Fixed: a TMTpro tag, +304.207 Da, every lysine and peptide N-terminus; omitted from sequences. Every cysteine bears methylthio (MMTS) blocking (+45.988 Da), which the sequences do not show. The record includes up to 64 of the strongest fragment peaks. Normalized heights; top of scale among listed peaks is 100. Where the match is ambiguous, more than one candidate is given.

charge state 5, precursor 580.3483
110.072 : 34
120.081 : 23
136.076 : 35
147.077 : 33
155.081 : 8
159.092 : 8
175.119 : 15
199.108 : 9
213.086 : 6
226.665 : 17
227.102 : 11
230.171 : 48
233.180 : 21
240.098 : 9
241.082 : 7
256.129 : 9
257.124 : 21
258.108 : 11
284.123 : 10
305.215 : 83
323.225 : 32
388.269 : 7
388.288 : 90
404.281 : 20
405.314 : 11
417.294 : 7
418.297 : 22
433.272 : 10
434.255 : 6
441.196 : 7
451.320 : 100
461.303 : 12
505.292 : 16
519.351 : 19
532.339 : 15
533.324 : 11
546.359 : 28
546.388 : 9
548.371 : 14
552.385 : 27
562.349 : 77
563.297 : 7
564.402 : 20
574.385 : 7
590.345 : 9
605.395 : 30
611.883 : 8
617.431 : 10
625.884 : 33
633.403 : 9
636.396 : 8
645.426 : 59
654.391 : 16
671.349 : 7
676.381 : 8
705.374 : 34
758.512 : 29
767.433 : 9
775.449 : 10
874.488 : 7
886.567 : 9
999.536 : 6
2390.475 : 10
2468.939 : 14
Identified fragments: int. GPE (284.12), tag ion (305.22), b1 (404.28), int. PEVD (441.20), y1 (451.32), y4++ (519.35), b2 (533.32), y2 (548.37), a3 (562.35), b3 (590.35), y3 (605.40), b6++ (625.88), y6++ (633.40), b7++ (654.39), b4 (705.37), b9++ (767.43), b11++ (874.49)
Shortlist:
1. VEGDLKGPEVDIKGPK (prob. 50%)
2. VEGDLKGPEVDLKGPK (prob. 50%)
Mass alone cannot separate the I and L versions.
Precursor neutral mass: 2896.705 Da

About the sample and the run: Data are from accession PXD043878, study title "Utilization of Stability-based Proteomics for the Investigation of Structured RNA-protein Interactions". The sample was sourced from Homo sapiens. Sample details: strain: LNCaP; material: nuclear lysate. enzyme=trypsin. The instrument in this experiment was Orbitrap Exploris 480; ions were fragmented by HCD.